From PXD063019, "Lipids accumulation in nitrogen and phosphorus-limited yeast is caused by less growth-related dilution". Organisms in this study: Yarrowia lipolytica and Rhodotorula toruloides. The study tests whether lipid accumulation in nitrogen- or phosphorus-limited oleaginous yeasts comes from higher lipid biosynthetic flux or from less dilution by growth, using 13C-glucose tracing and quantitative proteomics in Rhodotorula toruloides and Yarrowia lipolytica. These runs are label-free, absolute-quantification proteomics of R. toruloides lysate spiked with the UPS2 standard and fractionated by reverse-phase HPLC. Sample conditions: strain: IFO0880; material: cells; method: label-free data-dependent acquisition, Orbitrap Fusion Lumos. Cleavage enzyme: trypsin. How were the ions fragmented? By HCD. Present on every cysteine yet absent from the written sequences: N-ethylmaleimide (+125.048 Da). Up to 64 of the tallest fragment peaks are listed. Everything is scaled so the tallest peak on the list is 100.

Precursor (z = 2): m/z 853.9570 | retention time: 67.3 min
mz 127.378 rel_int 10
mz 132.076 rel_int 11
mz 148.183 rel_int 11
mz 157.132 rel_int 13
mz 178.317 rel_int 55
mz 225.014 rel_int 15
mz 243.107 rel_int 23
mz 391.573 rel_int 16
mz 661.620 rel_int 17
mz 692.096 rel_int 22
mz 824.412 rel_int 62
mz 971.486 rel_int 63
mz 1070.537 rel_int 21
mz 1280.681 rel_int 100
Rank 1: ALNQPLVFPGSSVSYK
Match probability: 0.90
PTMs: none
Formula: C79H123N19O23
Calculated mass: 1705.9039 Da
Error: -2.6 ppm
Backbone bonds with an ion: 4 of 15
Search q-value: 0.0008
Organism: Rhodotorula toruloides
Annotated peaks:
a2	157.132
int(NQ)	243.107
y8	824.412
y9	971.486
y10	1070.537
y12	1280.681